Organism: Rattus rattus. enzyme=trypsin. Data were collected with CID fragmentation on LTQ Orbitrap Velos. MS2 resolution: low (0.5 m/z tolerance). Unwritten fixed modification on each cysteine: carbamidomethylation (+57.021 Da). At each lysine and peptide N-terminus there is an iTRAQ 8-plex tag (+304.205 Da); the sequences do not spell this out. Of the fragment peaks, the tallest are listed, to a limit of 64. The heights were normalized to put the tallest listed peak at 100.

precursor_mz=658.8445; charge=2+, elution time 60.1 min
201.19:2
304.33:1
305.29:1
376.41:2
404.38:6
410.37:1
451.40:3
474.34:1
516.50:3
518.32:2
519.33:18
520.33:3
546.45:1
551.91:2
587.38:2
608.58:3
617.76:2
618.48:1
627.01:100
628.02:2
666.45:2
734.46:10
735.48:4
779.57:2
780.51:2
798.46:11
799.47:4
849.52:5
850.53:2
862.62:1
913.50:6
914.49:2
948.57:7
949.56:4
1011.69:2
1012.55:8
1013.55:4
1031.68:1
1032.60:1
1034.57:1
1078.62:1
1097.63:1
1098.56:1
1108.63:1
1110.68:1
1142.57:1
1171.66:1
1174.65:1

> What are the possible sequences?
VDFLM(ox)SER
How sure: 99%

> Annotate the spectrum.
519.33 b2; 798.46 y6; 404.38 b1; 913.50 y7; 799.47 y6+i; 914.49 y7+i; 779.57 b4

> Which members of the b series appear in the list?
b1, b2 and b4.